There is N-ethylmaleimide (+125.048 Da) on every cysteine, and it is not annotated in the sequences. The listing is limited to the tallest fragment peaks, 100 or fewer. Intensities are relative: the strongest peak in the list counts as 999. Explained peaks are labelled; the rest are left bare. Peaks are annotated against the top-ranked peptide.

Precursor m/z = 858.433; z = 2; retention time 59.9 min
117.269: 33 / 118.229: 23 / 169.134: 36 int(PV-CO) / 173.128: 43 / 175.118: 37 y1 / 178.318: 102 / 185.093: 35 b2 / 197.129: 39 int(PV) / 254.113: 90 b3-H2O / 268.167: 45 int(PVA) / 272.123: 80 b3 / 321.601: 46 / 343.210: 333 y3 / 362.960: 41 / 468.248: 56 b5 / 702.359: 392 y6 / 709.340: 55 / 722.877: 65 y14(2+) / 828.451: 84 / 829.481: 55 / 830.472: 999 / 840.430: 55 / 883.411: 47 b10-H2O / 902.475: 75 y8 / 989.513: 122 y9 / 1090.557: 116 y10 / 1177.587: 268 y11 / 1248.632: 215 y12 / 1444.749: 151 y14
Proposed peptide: PSSPVASTSSIPFDPAR
Assignment confidence: confident, 99%
Modifications: none
Molecular formula: C75H118N20O26
Theoretical neutral mass: 1714.8526 Da
Backbone bonds with an ion: 10 of 16
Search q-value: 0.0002
Protein's organism: Rhodotorula toruloides
Precursor neutral mass: 1714.851 Da
Order taken from the database: P1-S2, P4-V5, S10-I11, P12-D14, P15-A16

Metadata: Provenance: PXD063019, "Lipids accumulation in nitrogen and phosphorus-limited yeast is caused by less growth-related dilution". The study's record names Yarrowia lipolytica and Rhodotorula toruloides. Sample details: strain: IFO0880; material: cells; method: label-free data-dependent acquisition, Orbitrap Fusion Lumos. Protease used: trypsin. How were the ions fragmented? By HCD.